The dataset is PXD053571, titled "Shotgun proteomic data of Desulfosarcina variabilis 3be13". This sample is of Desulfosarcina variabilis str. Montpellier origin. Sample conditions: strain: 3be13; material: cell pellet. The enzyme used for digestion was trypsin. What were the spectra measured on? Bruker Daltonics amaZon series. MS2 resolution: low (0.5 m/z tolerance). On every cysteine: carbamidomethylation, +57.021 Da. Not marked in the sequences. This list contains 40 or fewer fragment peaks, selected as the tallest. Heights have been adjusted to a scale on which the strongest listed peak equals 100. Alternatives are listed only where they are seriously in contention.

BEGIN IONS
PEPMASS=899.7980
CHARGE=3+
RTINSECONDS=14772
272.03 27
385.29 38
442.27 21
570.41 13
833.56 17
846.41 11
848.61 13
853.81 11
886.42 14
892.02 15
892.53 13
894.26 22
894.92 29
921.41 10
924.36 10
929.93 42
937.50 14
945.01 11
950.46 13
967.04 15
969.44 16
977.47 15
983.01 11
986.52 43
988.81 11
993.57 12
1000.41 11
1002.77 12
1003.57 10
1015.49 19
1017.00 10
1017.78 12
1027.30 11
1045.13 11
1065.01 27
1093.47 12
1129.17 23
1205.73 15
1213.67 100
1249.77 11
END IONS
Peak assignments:
385.29	y3
442.27	y4
570.41	y6
848.61	b15++
929.93	b16++
977.47	b17-H2O++
986.52	b17++
1027.30	y19++
1065.01	b19++
1093.47	b20++
1205.73	y22++
1213.67	b23++
Peptide call: TVSLDELFEQGYEAIYLGVGAGLPR
Conf.: very likely, 90%
PTMs: none
Molecular formula: C123H189N29O39
Calculated monoisotopic mass: 2696.3697 Da
Precursor error: +0.9 ppm
Matched intensity: 46%
Bonds covered: 10 of 24
Measured neutral mass: 2696.372 Da
Order taken from the database: T1-S3, L4-E6, L7-I15, G18-V19, P24-R25